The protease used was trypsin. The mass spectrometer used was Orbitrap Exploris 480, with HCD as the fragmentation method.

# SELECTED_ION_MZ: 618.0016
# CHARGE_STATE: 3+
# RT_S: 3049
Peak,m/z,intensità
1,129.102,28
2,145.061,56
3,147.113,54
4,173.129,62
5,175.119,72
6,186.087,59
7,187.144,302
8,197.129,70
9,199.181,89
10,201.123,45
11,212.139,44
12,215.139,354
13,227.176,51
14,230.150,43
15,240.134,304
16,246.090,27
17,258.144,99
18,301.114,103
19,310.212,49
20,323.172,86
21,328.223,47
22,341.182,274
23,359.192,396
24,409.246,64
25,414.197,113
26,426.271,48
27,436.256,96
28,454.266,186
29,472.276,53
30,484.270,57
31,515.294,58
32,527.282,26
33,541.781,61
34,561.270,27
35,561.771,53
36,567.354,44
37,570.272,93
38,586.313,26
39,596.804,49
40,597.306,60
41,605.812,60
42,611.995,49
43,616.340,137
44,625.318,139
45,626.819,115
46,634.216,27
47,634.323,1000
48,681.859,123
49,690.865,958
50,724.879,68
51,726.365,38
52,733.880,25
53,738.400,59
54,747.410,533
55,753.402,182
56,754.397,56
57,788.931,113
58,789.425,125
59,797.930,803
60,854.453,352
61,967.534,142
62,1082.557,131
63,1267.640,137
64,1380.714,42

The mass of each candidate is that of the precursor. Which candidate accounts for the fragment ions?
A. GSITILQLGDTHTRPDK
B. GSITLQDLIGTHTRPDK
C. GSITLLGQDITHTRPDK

GSITLLGQDITHTRPDK, option C. The b and y ion matches total 15 for A, 13 for B and 20 for C.

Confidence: 99%
Peak identities:
| m/z | ion |
|---|---|
| 129.102 | y1-H2O+ |
| 145.061 | b2+ |
| 147.113 | y1+ |
| 173.129 | internal SI-CO |
| 186.087 | internal GQ |
| 187.144 | internal IT-CO |
| 197.129 | internal IT-H2O |
| 199.181 | internal LL-CO |
| 201.123 | internal SI |
| 215.139 | internal IT |
| 227.176 | internal LL |
| 230.150 | a3+ |
| 240.134 | b3-H2O+ |
| 258.144 | b3+ |
| 301.114 | internal GQD |
| 310.212 | internal ITL-H2O |
| 328.223 | internal ITL |
| 341.182 | b4-H2O+ |
| 359.192 | b4+ |
| 414.197 | internal LGQD |
| 454.266 | b5-H2O+ |
| 472.276 | b5+ |
| 484.270 | y8++ |
| 515.294 | y4+ |
| 541.781 | y9++ |
| 567.354 | b6-H2O+ |
| 596.804 | y10-H2O++ |
| 597.306 | y10-H2O++ isotope |
| 605.812 | y10++ |
| 611.995 | prec-H2O+++ |
| 616.340 | y5+ |
| 625.318 | y11-H2O++ |
| 634.323 | y11++ |
| 681.859 | y12-H2O++ |
| 690.865 | y12++ |
| 738.400 | b14-H2O++ |
| 747.410 | b14++ |
| 753.402 | y6+ |
| 788.931 | y14-H2O++ |
| 789.425 | y14-NH3++ |
| 797.930 | y14++ |
| 854.453 | y7+ |
| 967.534 | y8+ |
| 1082.557 | y9+ |
| 1267.640 | y11+ |
| 1380.714 | y12+ |